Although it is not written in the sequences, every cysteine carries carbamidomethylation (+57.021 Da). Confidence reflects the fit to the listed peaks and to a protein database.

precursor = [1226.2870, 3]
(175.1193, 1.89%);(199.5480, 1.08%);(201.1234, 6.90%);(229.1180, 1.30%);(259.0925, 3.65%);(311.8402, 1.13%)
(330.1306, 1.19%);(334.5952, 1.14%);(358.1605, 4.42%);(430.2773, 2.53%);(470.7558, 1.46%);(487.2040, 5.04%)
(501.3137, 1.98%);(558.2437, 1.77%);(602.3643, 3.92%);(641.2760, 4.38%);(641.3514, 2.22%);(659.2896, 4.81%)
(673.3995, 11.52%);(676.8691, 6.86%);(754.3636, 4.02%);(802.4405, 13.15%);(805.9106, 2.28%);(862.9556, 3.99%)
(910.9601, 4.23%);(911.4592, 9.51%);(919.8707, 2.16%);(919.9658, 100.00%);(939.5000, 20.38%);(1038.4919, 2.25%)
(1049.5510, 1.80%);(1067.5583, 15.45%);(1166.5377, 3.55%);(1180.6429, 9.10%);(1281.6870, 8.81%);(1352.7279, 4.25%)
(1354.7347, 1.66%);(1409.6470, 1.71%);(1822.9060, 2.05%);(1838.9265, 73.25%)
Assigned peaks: 175.1193 [y1 +R], 919.9658 [y18 2+], 1838.9265 [b21], 910.9601 [y18-H2O 2+], 911.4592 [y18-NH3 2+]
Possible peptides: {"GFPGPEGPPGSPGLPGVPGSPGIKGSTGRPGPRGEQGER": "60%"}

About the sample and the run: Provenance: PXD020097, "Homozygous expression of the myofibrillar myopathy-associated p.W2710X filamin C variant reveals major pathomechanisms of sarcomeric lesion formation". Material from Mus musculus was analysed. Sample conditions: material: soleus muscle fiber sarcoplasm, laser-microdissected; extract: tryptic digest. Enzyme used for proteolysis: trypsin. Data were collected on Q Exactive.